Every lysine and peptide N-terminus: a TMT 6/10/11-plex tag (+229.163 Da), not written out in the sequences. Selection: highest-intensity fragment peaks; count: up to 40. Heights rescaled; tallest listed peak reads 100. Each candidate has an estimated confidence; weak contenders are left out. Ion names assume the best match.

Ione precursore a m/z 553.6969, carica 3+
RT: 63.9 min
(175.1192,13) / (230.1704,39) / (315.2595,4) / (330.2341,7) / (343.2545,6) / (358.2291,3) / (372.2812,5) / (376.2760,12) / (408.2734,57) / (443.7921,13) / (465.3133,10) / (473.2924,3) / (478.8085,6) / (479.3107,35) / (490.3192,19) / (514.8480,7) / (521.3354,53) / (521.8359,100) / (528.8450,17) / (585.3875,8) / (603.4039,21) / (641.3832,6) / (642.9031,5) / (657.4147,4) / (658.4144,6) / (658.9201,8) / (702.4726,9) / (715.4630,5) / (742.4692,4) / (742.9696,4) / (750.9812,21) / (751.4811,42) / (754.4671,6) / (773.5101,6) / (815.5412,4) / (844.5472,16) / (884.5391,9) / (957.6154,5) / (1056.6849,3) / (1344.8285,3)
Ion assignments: {"y(1) +K": 376.28, "y(2) +N": 490.32, "y(3) +L": 603.40, "y(4) +V": 702.47, "y(5) +A": 773.51, "y(6) +A": 844.55, "y(8)²⁺ +KD": 658.92, "b(1) +I": 343.25, "b(3) +KD": 815.54, "b(3)²⁺": 408.27, "b(4)²⁺ +A": 443.79, "b(5) +A": 957.62, "b(5)²⁺": 479.31, "b(6) +V": 1056.68, "b(6)²⁺": 528.85, "b(7)²⁺ +L": 585.39, "y(2)-NH3": 473.29, "a(1)": 315.26, "intact tag": 230.17}
Best candidate: IKDAAVLNK
Match probability: 0.99
Formula: C67[13C]12H138N15[15N]3O19; Monoisotopic mass: 1658.0699 Da; Mass error: -0.6 ppm; Share of listed intensity explained: 47%; Precursor neutral mass: 1658.069 Da; Stretches of unproven order: K2-D3

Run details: Sample species: Drosophila melanogaster. The study asks how the skeletal muscle proteome of Drosophila changes with age, as part of work on the ubiquitin-conjugating enzyme UBE2D/eff in proteostasis. Thoraces from young (1-week) and old (8-week) male w1118 flies (5 biological replicates each) were TMT-labelled, pooled and fractionated, so every run holds all samples. Sample details: run type: fraction series; strain: w1118; material: thorax (skeletal muscle), male; mixed conditions: age 1 week and 8 weeks; fraction: 8. Digestion enzyme: trypsin. MS2 spectra: HCD, acquired on Orbitrap Fusion.